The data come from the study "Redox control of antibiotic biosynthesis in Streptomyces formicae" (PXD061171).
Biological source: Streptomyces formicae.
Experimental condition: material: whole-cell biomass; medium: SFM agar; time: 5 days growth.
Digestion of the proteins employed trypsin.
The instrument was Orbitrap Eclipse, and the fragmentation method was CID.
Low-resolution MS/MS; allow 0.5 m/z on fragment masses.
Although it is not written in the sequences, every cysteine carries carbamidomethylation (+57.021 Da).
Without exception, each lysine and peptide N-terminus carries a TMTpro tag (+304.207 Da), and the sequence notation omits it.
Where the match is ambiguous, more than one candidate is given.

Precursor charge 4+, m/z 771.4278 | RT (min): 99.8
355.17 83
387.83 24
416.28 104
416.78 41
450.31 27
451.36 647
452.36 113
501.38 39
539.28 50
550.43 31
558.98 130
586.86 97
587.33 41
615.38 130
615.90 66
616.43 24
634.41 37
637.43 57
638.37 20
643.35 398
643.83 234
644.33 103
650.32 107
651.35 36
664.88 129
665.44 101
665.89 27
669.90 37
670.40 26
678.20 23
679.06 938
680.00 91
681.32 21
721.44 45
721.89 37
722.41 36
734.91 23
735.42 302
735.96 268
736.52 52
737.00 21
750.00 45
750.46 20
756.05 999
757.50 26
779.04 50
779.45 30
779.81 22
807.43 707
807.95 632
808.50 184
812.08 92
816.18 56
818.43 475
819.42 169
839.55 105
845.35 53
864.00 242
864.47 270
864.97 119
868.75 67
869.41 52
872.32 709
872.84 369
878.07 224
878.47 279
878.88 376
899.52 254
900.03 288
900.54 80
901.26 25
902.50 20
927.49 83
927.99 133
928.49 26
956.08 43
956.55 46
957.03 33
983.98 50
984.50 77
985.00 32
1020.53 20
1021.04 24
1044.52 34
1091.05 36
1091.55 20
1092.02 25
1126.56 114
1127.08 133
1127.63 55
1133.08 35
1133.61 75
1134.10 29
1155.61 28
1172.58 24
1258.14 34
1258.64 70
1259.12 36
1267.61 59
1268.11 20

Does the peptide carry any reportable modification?
No, nothing to report.

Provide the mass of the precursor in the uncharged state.
Subtract 1.00728 from the m/z and multiply the result by 4: 3081.682 Da.

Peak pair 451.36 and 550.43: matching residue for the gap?
Peak-to-peak difference 99.07; matches valine (V), residue mass 99.07.

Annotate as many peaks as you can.
y5++ = 416.28, y1 = 451.36, y1 isotope = 452.36, y2 = 550.43, y8++ = 558.98, b8++ = 586.86, y9++ = 615.38, y3 = 637.43, y3 isotope = 638.37, b9++ = 643.35, b3 = 650.32, b3 isotope = 651.35, y10++ = 664.88, b10++ = 679.06, b11++ = 735.42, y19+++ = 756.05, y12++ = 779.04, y13++ = 807.43, y21+++ = 812.08, b5 = 818.43, b5 isotope = 819.42, y14++ = 864.47, b14++ = 878.07, y15++ = 899.52, b15++ = 927.99, y16++ = 956.08, b7 = 1044.52, b19++ = 1127.08, b8 = 1172.58

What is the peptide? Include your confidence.
SEEPAPEQLAIGDLVIDVAGHSVK 0.99